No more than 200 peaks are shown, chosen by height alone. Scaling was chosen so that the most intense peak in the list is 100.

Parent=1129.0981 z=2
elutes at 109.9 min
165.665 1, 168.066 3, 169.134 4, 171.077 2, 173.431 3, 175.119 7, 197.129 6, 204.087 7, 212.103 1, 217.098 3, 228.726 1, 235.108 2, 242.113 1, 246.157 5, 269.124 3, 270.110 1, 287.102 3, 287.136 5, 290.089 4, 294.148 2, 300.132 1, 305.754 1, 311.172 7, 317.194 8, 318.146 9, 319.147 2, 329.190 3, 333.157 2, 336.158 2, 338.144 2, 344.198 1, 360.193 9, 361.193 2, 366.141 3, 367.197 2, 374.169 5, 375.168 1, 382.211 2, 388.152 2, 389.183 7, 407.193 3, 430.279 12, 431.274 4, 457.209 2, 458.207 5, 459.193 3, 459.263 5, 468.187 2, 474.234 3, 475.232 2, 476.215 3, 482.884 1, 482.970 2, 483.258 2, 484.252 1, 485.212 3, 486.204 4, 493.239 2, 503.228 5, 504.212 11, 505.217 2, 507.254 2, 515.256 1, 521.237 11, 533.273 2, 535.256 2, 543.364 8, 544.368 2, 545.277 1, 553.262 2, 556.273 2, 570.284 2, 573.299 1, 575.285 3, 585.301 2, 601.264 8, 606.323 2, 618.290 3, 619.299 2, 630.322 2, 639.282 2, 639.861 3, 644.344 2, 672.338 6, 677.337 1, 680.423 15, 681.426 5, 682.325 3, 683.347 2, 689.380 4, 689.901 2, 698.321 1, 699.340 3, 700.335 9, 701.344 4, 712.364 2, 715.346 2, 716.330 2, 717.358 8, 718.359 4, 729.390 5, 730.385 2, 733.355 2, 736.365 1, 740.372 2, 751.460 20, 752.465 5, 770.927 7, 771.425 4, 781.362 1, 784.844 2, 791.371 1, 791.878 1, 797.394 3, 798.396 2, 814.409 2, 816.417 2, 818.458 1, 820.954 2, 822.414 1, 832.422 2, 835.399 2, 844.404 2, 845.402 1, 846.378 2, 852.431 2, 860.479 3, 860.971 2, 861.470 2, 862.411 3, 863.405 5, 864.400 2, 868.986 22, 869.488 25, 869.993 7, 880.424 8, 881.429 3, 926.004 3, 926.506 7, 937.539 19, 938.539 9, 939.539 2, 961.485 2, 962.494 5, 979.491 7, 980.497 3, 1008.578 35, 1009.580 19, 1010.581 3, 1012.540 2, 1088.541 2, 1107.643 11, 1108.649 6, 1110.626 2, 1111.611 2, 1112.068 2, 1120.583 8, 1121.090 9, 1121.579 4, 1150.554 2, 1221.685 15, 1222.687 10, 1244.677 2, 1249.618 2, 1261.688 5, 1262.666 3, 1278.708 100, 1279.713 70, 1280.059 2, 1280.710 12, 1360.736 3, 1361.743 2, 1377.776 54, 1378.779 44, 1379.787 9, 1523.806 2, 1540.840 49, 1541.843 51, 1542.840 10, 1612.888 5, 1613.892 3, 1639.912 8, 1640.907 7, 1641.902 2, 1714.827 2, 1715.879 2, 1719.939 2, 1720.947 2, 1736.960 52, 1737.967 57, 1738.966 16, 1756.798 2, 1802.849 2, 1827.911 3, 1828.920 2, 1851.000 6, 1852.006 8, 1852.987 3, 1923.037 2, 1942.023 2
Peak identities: {"175.119": "y1", "246.157": "y2", "317.194": "y3", "430.279": "y4", "543.364": "y5", "680.423": "y6", "751.460": "y7", "937.539": "y8", "1008.578": "y9", "1107.643": "y10", "1221.685": "y11", "1278.708": "y12", "639.861": "y12²⁺", "1377.776": "y13", "1540.840": "y14", "770.927": "y14²⁺", "1639.912": "y15", "1736.960": "y16", "868.986": "y16²⁺", "1851.000": "y17", "926.004": "y17²⁺", "235.108": "b2", "336.158": "b3", "407.193": "b4", "521.237": "b5", "618.290": "b6", "717.358": "b7", "880.424": "b8", "979.491": "b9", "1150.554": "b11", "1249.618": "b12", "1714.827": "b16", "1827.911": "b17", "1261.688": "y12-NH3", "1523.806": "y14-NH3", "1719.939": "y16-NH3", "860.479": "y16-NH3²⁺", "217.098": "b2-H2O", "318.146": "b3-H2O", "389.183": "b4-H2O", "503.228": "b5-H2O", "504.212": "b5-NH3", "601.264": "b6-NH3", "699.340": "b7-H2O", "700.335": "b7-NH3", "862.411": "b8-H2O", "863.405": "b8-NH3", "961.485": "b9-H2O", "493.239": "a5", "852.431": "a8", "1120.583": "precursor-NH3²⁺", "169.134": "int PV-CO", "197.129": "int PV", "212.103": "int NP", "269.124": "int TAN-H2O", "287.136": "int TAN", "311.172": "int NPV", "360.193": "int PVY", "374.169": "int STAN", "382.211": "int ANPV", "459.263": "int PVYV", "474.234": "int NPVY", "630.322": "int PVYVGN", "319.147": "b3-H2O+i", "361.193": "int PVY+i", "375.168": "int STAN+i", "475.232": "int NPVY+i", "505.217": "b5-NH3+i", "544.368": "y5+i", "619.299": "b6+i", "681.426": "y6+i", "701.344": "b7-NH3+i", "718.359": "b7+i", "752.465": "y7+i", "771.425": "y14²⁺+i", "860.971": "y16-NH3²⁺+i", "861.470": "y16-NH3²⁺+2i", "864.400": "b8-NH3+i", "869.488": "y16²⁺+i", "869.993": "y16²⁺+2i", "881.429": "b8+i", "938.539": "y8+i", "939.539": "y8+2i", "980.497": "b9+i", "1009.580": "y9+i", "1010.581": "y9+2i", "1108.649": "y10+i", "1121.090": "precursor-NH3²⁺+i", "1121.579": "precursor-NH3²⁺+2i", "1222.687": "y11+i", "1279.713": "y12+i", "1280.710": "y12+2i", "1378.779": "y13+i", "1379.787": "y13+2i", "1541.843": "y14+i", "1542.840": "y14+2i", "1640.907": "y15+i", "1641.902": "y15+2i", "1720.947": "y16-NH3+i", "1737.967": "y16+i", "1738.966": "y16+2i", "1828.920": "b17+i", "1852.006": "y17+i", "1852.987": "y17+2i"}
Likeliest peptide: FSTANPVYVGNVAWAHILAAR (prob. 0.99)
Modified residues: none; Formula: C105H157N29O27; Monoisotopic mass: 2256.1804 Da; Observed mass: 2256.182 Da

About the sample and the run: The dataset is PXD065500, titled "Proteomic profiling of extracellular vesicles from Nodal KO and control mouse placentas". Origin (species): Mus musculus. The sample: material: placental extracellular vesicles; time: embryonic day 10.5; extract: size exclusion chromatography EVs, gel band. Proteins were proteolysed with trypsin. The mass spectrometer used for acquisition was Orbitrap Fusion.